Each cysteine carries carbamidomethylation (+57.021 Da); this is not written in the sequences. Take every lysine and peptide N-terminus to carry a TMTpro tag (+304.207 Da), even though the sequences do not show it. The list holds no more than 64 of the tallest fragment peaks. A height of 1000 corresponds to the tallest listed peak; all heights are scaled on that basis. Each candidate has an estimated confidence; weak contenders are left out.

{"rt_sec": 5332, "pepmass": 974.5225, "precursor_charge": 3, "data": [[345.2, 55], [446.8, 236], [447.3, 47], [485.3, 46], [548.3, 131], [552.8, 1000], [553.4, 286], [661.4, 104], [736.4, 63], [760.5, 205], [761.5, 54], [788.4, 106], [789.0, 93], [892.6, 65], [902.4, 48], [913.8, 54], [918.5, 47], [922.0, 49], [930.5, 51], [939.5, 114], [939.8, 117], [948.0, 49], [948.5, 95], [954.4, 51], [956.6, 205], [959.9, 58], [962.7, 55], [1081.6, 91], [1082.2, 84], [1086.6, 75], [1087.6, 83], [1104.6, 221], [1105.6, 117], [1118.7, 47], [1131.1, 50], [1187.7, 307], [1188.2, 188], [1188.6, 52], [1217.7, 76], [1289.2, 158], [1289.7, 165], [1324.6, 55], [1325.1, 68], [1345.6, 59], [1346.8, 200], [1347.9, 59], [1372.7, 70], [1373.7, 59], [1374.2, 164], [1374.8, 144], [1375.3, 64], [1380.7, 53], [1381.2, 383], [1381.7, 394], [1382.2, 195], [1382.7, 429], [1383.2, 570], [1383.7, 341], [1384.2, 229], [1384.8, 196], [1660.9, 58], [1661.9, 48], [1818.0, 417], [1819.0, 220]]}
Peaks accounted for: {"345.2": "y3+ +AVR", "736.4": "y6+ +YVE", "892.6": "y7+ +R", "446.8": "y7++", "1104.6": "y9+ +PD", "552.8": "y9++", "788.4": "y14++", "902.4": "y16++ +VE", "1081.6": "y20++", "1131.1": "y21++ +V", "1187.7": "y22++ +L", "548.3": "b3+ +GAD", "661.4": "b4+ +L", "760.5": "b5+ +V", "918.5": "b7+ +GT", "1118.7": "b9+ +SL", "1217.7": "b10+ +V", "1346.8": "b11+ +E", "1818.0": "b16+", "1289.2": "b22++", "1324.6": "b23++ +A", "1374.2": "b24++ +V", "1086.6": "y9-H2O+", "1087.6": "y9-NH3+", "761.5": "b5+ 13C", "1105.6": "y9+ 13C", "1347.9": "b11+ 13C", "1819.0": "b16+ 13C"}
Top hit: GADLVGTSLVETGVVDPDRYVEAVR
Match probability: 0.99
Alternative assignments: nothing close
Modified residues: only the fixed ones
Elemental formula: C121[13C]7H210N32[15N]2O43
Calculated mass: 2920.5467 Da
Error: -0.3 ppm
Bonds covered: 13 of 24
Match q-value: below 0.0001
Protein's organism: Streptomyces formicae

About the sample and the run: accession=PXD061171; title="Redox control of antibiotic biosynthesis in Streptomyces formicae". The sample comes from Streptomyces formicae. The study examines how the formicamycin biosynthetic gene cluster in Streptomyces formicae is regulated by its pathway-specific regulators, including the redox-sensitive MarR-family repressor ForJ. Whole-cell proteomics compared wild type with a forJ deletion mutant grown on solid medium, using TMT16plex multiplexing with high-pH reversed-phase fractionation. Conditions of this sample: material: whole-cell biomass; medium: SFM agar; time: 5 days growth. Digestion enzyme: trypsin. Setup: Orbitrap Eclipse, CID. Fragments were measured at unit resolution, so match them within 0.5 m/z.